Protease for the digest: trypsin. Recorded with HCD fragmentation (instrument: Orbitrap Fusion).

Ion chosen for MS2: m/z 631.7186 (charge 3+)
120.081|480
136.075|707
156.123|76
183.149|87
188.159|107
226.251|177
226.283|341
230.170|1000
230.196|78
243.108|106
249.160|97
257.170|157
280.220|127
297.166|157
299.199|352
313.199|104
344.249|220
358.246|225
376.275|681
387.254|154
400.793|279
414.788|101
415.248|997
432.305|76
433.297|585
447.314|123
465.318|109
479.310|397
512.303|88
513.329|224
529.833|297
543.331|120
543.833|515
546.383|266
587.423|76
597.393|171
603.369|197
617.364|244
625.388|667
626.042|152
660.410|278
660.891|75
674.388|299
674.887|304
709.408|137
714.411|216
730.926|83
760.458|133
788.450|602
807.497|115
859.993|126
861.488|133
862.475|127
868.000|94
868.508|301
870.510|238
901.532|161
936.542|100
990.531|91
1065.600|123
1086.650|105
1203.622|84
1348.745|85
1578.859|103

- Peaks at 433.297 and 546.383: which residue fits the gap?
  The gap amounts to 113.086; the matching residue is leucine or isoleucine (L/I) at residue mass 113.084.

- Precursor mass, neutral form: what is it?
  1892.134 Da, which is the difference m/z − 1.00728 multiplied by 3.

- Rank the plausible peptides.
  1. (+229.16)-K(+229.16)QIEEFNIGK(+229.16) - 99%

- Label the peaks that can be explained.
  230.170: whole tag, 376.275: y1, 433.297: y2, 543.833: b5++, 120.081: imm. F, 479.310: b4++, 674.887: b7++ isotope, 674.388: b7++, 546.383: y3, 617.364: b6++, 358.246: b2++, 626.042: precursor-NH3+++, 807.497: y5, 1086.650: b5, 414.788: b3++, 936.542: y6, 730.926: b8++, 587.423: b1

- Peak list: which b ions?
  b1, b2, b3, b4, b5, b6, b7 and b8.

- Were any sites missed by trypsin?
  After K1; 1 in total.

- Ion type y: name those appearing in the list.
  y1, y2, y3, y5 and y6.